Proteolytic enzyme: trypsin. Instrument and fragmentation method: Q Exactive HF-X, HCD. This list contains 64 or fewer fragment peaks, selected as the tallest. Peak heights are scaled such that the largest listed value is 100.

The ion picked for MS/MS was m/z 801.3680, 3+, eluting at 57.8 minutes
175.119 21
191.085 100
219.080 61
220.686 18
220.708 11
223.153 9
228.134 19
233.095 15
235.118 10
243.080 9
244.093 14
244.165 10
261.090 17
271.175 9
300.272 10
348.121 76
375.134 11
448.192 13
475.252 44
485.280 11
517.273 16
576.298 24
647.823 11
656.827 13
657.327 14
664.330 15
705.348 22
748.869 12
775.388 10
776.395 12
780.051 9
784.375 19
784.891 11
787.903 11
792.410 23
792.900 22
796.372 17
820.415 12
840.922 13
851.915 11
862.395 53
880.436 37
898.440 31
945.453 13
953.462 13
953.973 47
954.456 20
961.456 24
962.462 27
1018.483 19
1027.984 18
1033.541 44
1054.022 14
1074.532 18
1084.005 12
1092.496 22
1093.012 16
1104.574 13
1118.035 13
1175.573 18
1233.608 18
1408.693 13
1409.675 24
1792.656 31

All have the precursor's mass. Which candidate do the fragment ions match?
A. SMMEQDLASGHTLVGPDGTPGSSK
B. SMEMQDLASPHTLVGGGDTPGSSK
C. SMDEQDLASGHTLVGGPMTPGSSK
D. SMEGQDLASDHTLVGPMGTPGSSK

B

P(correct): 99%
Interpreted peaks: 475.25 y5; 576.30 y6; 862.40 y10; 961.46 y11; 1074.53 y12; 1175.57 y13; 656.83 y14++; 1409.68 y15; 705.35 y15++; 748.87 y16++; 784.38 y17++; 840.92 y18++; 898.44 y19++; 962.46 y20++; 1027.98 y21++; 1092.50 y22++; 219.08 b2; 348.12 b3; 647.82 y14-H2O++; 775.39 y17-H2O++; 953.46 y20-H2O++; 953.97 y20-NH3++; 1084.01 y22-NH3++; 191.09 a2; 233.10 ME-CO internal; 235.12 PH internal; 243.08 ME-H2O internal; 244.09 QD internal; 261.09 ME internal; 657.33 y14++ isotope